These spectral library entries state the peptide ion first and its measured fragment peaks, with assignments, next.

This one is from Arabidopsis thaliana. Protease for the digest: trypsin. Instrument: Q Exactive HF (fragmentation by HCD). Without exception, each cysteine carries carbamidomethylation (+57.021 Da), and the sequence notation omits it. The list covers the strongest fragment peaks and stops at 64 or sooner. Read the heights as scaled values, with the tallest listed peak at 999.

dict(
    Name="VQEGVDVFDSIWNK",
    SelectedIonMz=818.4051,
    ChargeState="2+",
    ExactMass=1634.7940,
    mass=[1519.70, 1408.67, 1391.67, 1390.64, 1279.63, 1222.61, 1123.54, 1008.52, 909.45, 863.39, 801.39, 800.88, 762.38, 759.86, 727.36, 659.30, 647.35, 628.29, 611.27, 610.28, 560.32, 546.22, 513.27, 512.20, 500.23, 485.27, 482.22, 468.25, 454.23, 447.23, 430.21, 414.20, 401.17, 397.17, 396.19, 386.20, 385.21, 383.16, 369.18, 357.18, 343.12, 340.15, 315.13, 302.08, 286.14, 272.12, 268.13, 261.16, 258.14, 258.11, 244.13, 241.08, 240.13, 230.11, 228.13, 226.12, 211.11, 200.14, 194.08, 187.07, 159.09, 147.11, 129.10, 117.10],
    relInt=[37, 445, 52, 60, 283, 80, 421, 151, 339, 19, 35, 20, 141, 69, 33, 36, 200, 57, 52, 45, 67, 17, 61, 80, 39, 67, 54, 37, 40, 399, 45, 181, 66, 104, 35, 17, 19, 70, 110, 205, 33, 38, 67, 53, 75, 45, 18, 235, 24, 129, 45, 38, 20, 19, 999, 32, 358, 66, 69, 41, 53, 57, 108, 359],
    ann=["y13-NH3", "y12", "", "", "y11", "y10", "y9", "y8", "y7", "", "", "", "y6", "y13-H2O(2+)", "b7", "", "y5", "b6", "b6-NH3", "b6-H2O", "y4", "", "b5", "", "", "a5", "", "", "", "y3", "y3-NH3", "b4", "int EGVD", "b4-NH3", "b4-H2O", "a4", "", "", "", "b3", "", "b3-NH3", "int QEG", "", "int EGV", "int GVD", "int EGV-H2O", "y2", "", "int QE", "y2-NH3", "", "", "int QE-CO", "b2", "", "b2-NH3", "a2", "", "int EG", "imm W", "y1", "y1-H2O", ""]
)
Estimated confidence: near certain

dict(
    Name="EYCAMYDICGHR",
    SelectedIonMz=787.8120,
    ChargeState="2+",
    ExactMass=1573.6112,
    mass=[1282.52, 1141.55, 1122.48, 1051.44, 953.52, 941.45, 920.40, 854.46, 798.93, 778.81, 769.37, 757.34, 755.39, 678.83, 669.33, 642.32, 641.75, 559.27, 529.23, 524.18, 506.17, 468.25, 453.14, 435.13, 433.17, 431.18, 415.16, 397.21, 369.20, 363.12, 360.14, 344.12, 341.18, 328.66, 323.17, 301.97, 296.20, 293.11, 270.14, 268.17, 265.12, 261.16, 240.13, 232.07, 231.10, 230.15, 229.12, 209.34, 203.10, 201.12, 201.09, 199.07, 197.13, 186.12, 183.11, 175.12, 169.10, 159.11, 159.08, 141.10, 136.08, 133.04, 129.10, 102.06],
    relInt=[124, 88, 281, 400, 105, 38, 455, 278, 45, 110, 38, 292, 289, 84, 40, 169, 84, 307, 219, 80, 226, 82, 148, 275, 37, 48, 178, 156, 95, 81, 83, 113, 85, 96, 37, 82, 37, 44, 493, 173, 273, 84, 75, 108, 124, 41, 139, 246, 78, 93, 44, 40, 73, 45, 237, 156, 248, 453, 85, 100, 141, 267, 999, 112],
    ann=["y10", "", "y9", "y8", "", "", "y7", "", "", "p-H2O(2+)", "", "y6", "", "", "", "y5", "y10(2+)", "", "y4", "b4", "b4-H2O", "", "b3", "b3-H2O", "", "", "", "", "y3", "int CAM", "", "", "", "", "", "", "", "b2", "", "", "a2", "", "", "", "", "", "", "", "", "", "", "", "", "", "", "y1", "", "", "", "", "imm Y", "imm C(cam)", "", "a1"]
)
Estimated confidence: near certain